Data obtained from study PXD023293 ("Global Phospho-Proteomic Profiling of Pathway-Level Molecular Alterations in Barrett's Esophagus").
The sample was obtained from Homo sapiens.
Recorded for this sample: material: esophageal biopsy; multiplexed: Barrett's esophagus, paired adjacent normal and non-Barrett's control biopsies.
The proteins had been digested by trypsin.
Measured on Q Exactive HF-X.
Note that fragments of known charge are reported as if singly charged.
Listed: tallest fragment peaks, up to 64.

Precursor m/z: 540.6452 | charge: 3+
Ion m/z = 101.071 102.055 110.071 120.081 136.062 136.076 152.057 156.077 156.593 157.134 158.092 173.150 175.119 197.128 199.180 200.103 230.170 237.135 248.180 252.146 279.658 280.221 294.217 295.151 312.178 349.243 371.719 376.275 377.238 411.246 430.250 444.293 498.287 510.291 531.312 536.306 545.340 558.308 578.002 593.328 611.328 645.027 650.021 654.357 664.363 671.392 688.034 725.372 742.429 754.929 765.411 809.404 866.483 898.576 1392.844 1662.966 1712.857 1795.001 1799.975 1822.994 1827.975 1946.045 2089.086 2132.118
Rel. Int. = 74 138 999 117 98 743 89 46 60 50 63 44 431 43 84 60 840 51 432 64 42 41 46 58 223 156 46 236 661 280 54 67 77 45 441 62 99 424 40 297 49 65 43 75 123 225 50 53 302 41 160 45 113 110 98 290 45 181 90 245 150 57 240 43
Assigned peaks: y1 (376.28), y2 (536.31), y3 (593.33), y4 (664.36), y5 (765.41), b2 (430.25), b3 (558.31), b4 (671.39), b5 (742.43), Q immonium (101.07), E immonium (102.06), whole tag (230.17)
Assignment: (+229.16)-AEQIAITAGC(+57.02)K(+229.16) - very strong
Mods: a TMT 6/10/11-plex tag on the N-terminus, carbamidomethylation on C10 and a TMT 6/10/11-plex tag on K11
Formula: C64[13C]8H124N16[15N]2O21S
Monoisotopic mass: 1618.9118 Da
Precursor error: +1.2 ppm
Share of listed intensity explained: 27%
Bonds covered: 9 of 10
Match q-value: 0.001
Observed mass: 1618.914 Da
Peptide ends: one end was not made by the enzyme
Order taken from the database: A1-E2